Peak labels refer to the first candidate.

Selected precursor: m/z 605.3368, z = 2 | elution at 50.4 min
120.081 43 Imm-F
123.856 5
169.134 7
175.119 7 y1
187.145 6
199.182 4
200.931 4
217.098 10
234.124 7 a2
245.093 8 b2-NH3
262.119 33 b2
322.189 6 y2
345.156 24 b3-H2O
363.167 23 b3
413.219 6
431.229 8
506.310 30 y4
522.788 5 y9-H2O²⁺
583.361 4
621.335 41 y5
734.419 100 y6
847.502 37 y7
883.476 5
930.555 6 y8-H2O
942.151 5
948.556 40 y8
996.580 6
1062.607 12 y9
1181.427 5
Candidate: FNTILDAIFR (secure, 99%)
Mass error: +3.0 ppm
Bond coverage: 8 of 9
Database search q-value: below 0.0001
Source protein: Chromosome segregation protein (Celly_2408, F0RHF9)
Measured neutral mass: 1208.659 Da
Order taken from the database: A7-I8

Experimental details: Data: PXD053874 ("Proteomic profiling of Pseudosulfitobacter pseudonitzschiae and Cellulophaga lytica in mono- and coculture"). The study covers Cellulophaga lytica and Pseudosulfitobacter pseudonitzschiae. The sample: material: cells from agar colonies; medium: RMAR agar (1.2% agar). Peptides were generated by digestion with trypsin. Spectra were acquired by HCD fragmentation; the instrument was Orbitrap Exploris 480.